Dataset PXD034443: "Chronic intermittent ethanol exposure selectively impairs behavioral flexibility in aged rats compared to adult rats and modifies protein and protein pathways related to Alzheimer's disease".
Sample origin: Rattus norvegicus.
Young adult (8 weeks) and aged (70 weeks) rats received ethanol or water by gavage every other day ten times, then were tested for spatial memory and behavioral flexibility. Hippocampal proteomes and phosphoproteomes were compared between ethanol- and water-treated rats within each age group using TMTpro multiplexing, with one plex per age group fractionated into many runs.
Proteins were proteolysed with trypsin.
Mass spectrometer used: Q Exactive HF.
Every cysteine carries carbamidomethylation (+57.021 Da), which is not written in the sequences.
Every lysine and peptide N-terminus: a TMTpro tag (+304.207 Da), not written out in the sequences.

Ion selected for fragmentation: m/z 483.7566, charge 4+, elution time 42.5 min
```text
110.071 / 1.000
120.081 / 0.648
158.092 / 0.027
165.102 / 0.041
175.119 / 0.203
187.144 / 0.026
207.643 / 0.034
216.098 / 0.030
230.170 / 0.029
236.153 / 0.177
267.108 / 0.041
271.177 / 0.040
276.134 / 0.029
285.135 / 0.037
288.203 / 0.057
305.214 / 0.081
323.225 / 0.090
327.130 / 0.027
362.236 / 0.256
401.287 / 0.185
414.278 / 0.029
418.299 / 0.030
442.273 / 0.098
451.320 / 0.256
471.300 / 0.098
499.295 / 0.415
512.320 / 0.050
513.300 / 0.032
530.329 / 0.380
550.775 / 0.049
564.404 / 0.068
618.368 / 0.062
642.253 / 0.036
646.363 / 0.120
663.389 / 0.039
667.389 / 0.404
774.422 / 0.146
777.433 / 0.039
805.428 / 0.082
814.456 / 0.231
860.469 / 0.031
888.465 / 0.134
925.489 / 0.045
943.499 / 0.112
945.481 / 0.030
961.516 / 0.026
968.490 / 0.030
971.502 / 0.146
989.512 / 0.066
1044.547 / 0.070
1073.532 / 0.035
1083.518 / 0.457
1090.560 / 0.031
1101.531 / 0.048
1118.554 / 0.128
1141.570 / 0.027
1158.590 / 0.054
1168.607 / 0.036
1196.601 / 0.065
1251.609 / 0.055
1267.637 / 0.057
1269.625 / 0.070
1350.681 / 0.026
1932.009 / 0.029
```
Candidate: GHFQNTEFHELIR
Confidence: 99%
Modified residues: only the fixed ones
Formula: C81[13C]7H131N23[15N]2O24
Calculated monoisotopic mass: 1930.9974 Da
Precursor mass error: -0.1 ppm
Share of listed intensity explained: 75%
Bonds covered: 12 of 12
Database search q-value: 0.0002
Protein match: Serine hydrolase RBBP9 (Rbbp9, O88350)
Location: 164-176
Neutral mass: 1930.997 Da
Identified fragments:
```text
110.071 / 1.000 "imm H"
120.081 / 0.648 "imm F"
158.092 / 0.027 "y1-NH3"
165.102 / 0.041 "none"
175.119 / 0.203 "y1"
187.144 / 0.026 "none"
207.643 / 0.034 "none"
216.098 / 0.030 "NT internal"
230.170 / 0.029 "none"
236.153 / 0.177 "none"
267.108 / 0.041 "HE internal"
271.177 / 0.040 "y2-NH3"
276.134 / 0.029 "FQ internal"
285.135 / 0.037 "HF internal"
288.203 / 0.057 "y2"
305.214 / 0.081 "tag ion"
323.225 / 0.090 "none"
327.130 / 0.027 "none"
362.236 / 0.256 "b1"
401.287 / 0.185 "y3"
414.278 / 0.029 "none"
418.299 / 0.030 "none"
442.273 / 0.098 "none"
451.320 / 0.256 "none"
471.300 / 0.098 "a2"
499.295 / 0.415 "b2"
512.320 / 0.050 "y4-H2O"
513.300 / 0.032 "y4-NH3"
530.329 / 0.380 "y4"
550.775 / 0.049 "b7-H2O^2"
564.404 / 0.068 "none"
618.368 / 0.062 "a3"
642.253 / 0.036 "none"
646.363 / 0.120 "b3"
663.389 / 0.039 "none"
667.389 / 0.404 "y5"
774.422 / 0.146 "b4"
777.433 / 0.039 "none"
805.428 / 0.082 "none"
814.456 / 0.231 "y6"
860.469 / 0.031 "a5"
888.465 / 0.134 "b5"
925.489 / 0.045 "y7-H2O"
943.499 / 0.112 "y7"
945.481 / 0.030 "none"
961.516 / 0.026 "a6"
968.490 / 0.030 "none"
971.502 / 0.146 "b6-H2O"
989.512 / 0.066 "b6"
1044.547 / 0.070 "y8"
1073.532 / 0.035 "none"
1083.518 / 0.457 "none"
1090.560 / 0.031 "a7"
1101.531 / 0.048 "b7-NH3"
1118.554 / 0.128 "b7"
1141.570 / 0.027 "y9-NH3"
1158.590 / 0.054 "y9"
1168.607 / 0.036 "none"
1196.601 / 0.065 "none"
1251.609 / 0.055 "none"
1267.637 / 0.057 "none"
1269.625 / 0.070 "y10-NH3"
1350.681 / 0.026 "none"
1932.009 / 0.029 "precursor"
```